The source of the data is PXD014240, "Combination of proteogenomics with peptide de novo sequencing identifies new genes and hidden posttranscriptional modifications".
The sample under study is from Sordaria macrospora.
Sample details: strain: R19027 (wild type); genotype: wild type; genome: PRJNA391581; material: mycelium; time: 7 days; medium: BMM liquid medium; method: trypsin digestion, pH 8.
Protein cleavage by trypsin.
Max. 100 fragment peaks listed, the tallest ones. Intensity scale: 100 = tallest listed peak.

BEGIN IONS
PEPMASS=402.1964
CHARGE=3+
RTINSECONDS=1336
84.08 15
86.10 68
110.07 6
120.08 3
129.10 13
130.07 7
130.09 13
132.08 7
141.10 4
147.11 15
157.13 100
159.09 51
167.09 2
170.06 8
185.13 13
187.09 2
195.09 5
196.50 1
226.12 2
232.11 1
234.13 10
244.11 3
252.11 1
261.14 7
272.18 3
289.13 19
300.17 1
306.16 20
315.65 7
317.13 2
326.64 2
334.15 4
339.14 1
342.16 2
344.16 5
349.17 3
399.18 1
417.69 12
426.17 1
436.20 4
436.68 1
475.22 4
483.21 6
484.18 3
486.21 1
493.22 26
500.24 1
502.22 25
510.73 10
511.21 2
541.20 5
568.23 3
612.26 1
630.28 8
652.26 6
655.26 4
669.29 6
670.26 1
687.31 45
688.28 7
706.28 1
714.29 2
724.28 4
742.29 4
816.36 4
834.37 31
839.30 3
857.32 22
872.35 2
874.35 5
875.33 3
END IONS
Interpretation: AIWFGHGSSDK, probability 99%
PTMs: none; Calculated monoisotopic mass: 1203.5673 Da; Mass error: +0.1 ppm; Bond coverage: 8 of 10; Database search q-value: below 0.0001; Taxon: Sordaria macrospora; Residues whose order the peaks leave open: A1-I2, S9-D10
Annotated peaks:
147.11 → y1+
349.17 → y3+
436.20 → y4+
493.22 → y5+
630.28 → y6+
315.65 → y6++
687.31 → y7+
344.16 → y7++
834.37 → y8+
417.69 → y8++
510.73 → y9++
185.13 → b2+
129.10 → y1-H2O+
130.09 → y1-NH3+
475.22 → y5-H2O+
669.29 → y7-H2O+
816.36 → y8-H2O+
502.22 → y9-NH3++
157.13 → a2+
167.09 → int. GH-CO
195.09 → int. GH
252.11 → int. GHG
272.18 → int. IW-CO
300.17 → int. IW
306.16 → int. WF-CO
334.15 → int. WF
339.14 → int. GHGS
342.16 → int. FGH
399.18 → int. FGHG
84.08 → imm K-NH3
86.10 → imm L/I
110.07 → imm H
120.08 → imm F
159.09 → imm W